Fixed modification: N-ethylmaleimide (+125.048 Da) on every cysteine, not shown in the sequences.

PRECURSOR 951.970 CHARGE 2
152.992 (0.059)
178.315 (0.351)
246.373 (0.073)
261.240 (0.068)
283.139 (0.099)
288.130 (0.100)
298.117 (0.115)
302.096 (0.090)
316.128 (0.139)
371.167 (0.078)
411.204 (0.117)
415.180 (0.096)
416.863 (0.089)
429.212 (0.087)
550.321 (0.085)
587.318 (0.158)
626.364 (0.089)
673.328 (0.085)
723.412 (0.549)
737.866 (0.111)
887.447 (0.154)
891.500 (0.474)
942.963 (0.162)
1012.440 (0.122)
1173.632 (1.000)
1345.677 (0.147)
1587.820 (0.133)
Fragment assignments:
ion	m/z
y5+	626.36
y6+	723.41
y8+	891.50
y11+	1173.63
y11++	587.32
y13+	1345.68
y14++	737.87
y15+	1587.82
y16++	887.45
b2+	316.13
b3+	429.21
b9+	1012.44
b2-H2O+	298.12
b3-H2O+	411.20
a2+	288.13
precursor-H2O++	942.96
int(PGQ)	283.14
int(EGD)	302.10
int(LEGD)	415.18
Candidate: EWLEGDPGQPAPPPERK
Estimated confidence: 50%
Runners-up: EWIEGDPGQPAPPPERK - 50%
Neutral mass: 1901.925 Da

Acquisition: Species in the dataset: Yarrowia lipolytica and Rhodotorula toruloides. Sample conditions: strain: IFO0880; material: cells; method: label-free data-dependent acquisition, Orbitrap Fusion Lumos. The protease here was trypsin. Fragmentation was carried out by HCD.